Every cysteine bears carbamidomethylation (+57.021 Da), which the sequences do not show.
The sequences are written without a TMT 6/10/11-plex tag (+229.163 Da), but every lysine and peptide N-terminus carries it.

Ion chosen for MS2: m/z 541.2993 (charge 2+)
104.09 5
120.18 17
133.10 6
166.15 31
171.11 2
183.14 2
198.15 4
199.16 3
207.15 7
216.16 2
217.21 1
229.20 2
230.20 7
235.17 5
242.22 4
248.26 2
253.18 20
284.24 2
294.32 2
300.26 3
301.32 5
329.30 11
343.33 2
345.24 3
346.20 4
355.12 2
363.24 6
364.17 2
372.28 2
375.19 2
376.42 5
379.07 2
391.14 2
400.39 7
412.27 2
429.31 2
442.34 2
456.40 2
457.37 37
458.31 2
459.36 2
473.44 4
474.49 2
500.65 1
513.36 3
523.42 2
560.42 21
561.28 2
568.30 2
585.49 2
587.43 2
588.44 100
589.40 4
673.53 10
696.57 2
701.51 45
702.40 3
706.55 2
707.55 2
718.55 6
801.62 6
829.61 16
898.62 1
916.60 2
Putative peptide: VAGMLQSF
Confidence: 99%
Other possibilities: none
Modifications: only the fixed ones | Backbone bonds with an ion: 7 of 7 | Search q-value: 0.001 | Source protein: NADH-ubiquinone oxidoreductase 75 kDa subunit, mitochondrial (NDUFS1, P28331) | Species: Homo sapiens | Neutral mass: 1080.584 Da | Peptide ends: one end was not made by the enzyme | Order not fixed by the main ion series: none
Explained peaks:
166.15,y1
253.18,y2
329.30,b1
400.39,b2
457.37,b3
588.44,b4
701.51,b5
829.61,b6
916.60,b7
235.17,y2-H2O
363.24,y3-H2O
301.32,a1
560.42,a4
673.53,a5
801.62,a6
104.09,imm. M
120.18,imm. F
364.17,y3-H2O+i
458.31,b3+i
589.40,b4+i
702.40,b5+i

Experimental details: The sample was obtained from Homo sapiens. Digestion: trypsin. Instrument: Orbitrap Fusion; fragmentation: HCD. Fragment m/z values are accurate only to about 0.5.